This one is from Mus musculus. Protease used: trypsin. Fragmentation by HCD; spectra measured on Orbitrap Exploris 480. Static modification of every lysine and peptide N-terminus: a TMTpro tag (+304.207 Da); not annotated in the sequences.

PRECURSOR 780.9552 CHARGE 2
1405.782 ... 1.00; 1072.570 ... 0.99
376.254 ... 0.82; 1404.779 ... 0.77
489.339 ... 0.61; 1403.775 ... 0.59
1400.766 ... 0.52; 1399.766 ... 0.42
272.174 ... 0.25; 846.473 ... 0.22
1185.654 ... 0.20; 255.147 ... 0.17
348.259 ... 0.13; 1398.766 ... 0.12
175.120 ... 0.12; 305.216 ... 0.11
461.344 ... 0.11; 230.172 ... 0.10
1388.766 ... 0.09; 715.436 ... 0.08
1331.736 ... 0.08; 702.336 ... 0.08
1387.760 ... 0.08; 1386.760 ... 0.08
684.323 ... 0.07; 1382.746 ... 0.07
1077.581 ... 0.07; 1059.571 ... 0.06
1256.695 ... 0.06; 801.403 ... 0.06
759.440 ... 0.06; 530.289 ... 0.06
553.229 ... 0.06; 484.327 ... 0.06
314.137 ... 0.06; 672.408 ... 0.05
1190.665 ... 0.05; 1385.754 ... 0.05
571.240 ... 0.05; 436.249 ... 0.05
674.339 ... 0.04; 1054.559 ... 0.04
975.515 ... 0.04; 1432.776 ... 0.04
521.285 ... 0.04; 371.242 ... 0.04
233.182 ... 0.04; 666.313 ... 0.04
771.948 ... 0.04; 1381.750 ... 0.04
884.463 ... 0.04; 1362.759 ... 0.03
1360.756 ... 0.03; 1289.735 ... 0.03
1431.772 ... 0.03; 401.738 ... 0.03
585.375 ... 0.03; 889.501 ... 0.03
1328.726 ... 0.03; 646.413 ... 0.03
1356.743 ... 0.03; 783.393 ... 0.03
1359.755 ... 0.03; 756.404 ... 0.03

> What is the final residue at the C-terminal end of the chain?
R (arginine).

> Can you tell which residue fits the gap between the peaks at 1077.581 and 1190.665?
The two peaks differ by 113.084; this matches leucine or isoleucine (L/I), residue mass 113.084.

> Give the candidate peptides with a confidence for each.
1. AIPESSSTLVPR (99%)

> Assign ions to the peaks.
175.120 y1, 255.147 y2-NH3, 272.174 y2, 305.216 intact tag, 314.137 PES internal, 348.259 a1, 371.242 y3, 376.254 b1, 461.344 a2, 484.327 y4, 489.339 b2, 585.375 y5, 672.408 y6, 715.436 b4, 759.440 y7, 771.948 precursor-H2O^2+, 846.473 y8, 889.501 b6, 975.515 y9, 1054.559 y10-H2O, 1059.571 b8-H2O, 1072.570 y10, 1077.581 b8, 1185.654 y11, 1190.665 b9, 1289.735 b10

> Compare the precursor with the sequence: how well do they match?
The error is +7.4 ppm relative to the theoretical m/z of 780.9495.

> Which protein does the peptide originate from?
Adenine nucleotide translocase lysine N-methyltransferase (Antkmt, Q501J2), residues 215 to 226.

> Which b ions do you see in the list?
b1, b2, b4, b6, b8, b9 and b10.